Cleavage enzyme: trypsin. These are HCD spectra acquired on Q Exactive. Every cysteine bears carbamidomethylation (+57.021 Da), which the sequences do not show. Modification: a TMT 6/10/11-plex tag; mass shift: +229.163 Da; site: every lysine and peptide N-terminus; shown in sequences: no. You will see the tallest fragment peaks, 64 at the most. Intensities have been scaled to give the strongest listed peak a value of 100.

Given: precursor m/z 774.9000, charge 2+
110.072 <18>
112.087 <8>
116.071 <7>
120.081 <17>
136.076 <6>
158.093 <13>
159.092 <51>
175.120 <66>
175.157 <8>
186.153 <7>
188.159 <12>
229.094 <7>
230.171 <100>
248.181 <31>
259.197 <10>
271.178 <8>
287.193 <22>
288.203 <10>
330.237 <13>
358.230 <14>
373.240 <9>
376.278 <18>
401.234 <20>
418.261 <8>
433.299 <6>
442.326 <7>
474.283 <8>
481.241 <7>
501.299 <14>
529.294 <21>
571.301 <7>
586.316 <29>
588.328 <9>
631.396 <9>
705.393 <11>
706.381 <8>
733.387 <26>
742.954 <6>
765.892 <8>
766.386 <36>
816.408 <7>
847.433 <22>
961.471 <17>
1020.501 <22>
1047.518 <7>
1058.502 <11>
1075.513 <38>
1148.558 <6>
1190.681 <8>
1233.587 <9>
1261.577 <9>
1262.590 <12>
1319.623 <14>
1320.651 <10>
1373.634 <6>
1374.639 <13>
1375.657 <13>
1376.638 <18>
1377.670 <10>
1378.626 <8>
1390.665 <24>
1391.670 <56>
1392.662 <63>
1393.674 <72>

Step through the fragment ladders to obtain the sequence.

The precursor sits at m/z 774.9000 with charge 2+, so the neutral mass is 1547.785 Da.

y ladder (C-terminus first), start = water + proton (19.018):
y1 175.120: +156.102 = R
y2 288.203: +113.083 = L/I
y3 474.283: +186.080 = W
y4 588.328: +114.045 = N
y6 816.408: +228.080 = a gap that may be M + P, or N + N (this step gives no order)
y8 1020.501: +204.093 = a gap that may be F + G (this step gives no order)
y9 1148.558: +128.057 = Q
y10 1262.590: +114.032 = N
From the final y ion to the full peptide (MH+): 286.20 = G with the terminal +229.16

b ions read from the N-terminal end; the starting point is a proton (1.007):
b1 287.193: +286.186 = G with the terminal +229.16
b2 401.234: +114.041 = N
b3 529.294: +128.060 = Q
b4 586.316: +57.022 = G
b5 733.387: +147.071 = F
b6 847.433: +114.046 = N
b7 961.471: +114.038 = N
b8 1075.513: +114.042 = N
b9 1261.577: +186.064 = W
The whole peptide (MH+ - H2O) lies 269.21 above the last b ion, matching a gap that may be L/I + R (this step gives no order)

Assigned peptide GNQGFNNNWLR, theoretical mass 1547.780 Da. The masses do not tell L from I, so that choice is not read from the ladders.

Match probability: 99%
Ions assigned: 112.087 is immonium R-NH3 | 120.081 is immonium F | 158.093 is y1-NH3 | 159.092 is immonium W | 175.120 is y1 | 229.094 is NN internal | 230.171 is cleaved tag | 259.197 is a1 | 271.178 is y2-NH3 | 287.193 is b1 | 288.203 is y2 | 373.240 is a2 | 401.234 is b2 | 474.283 is y3 | 501.299 is a3 | 529.294 is b3 | 571.301 is y4-NH3 | 586.316 is b4 | 588.328 is y4 | 705.393 is a5 | 733.387 is b5 | 765.892 is parent-H2O++ | 766.386 is parent-NH3++ | 816.408 is y6 | 847.433 is b6 | 961.471 is b7 | 1020.501 is y8 | 1047.518 is a8 | 1075.513 is b8 | 1148.558 is y9 | 1261.577 is b9 | 1262.590 is y10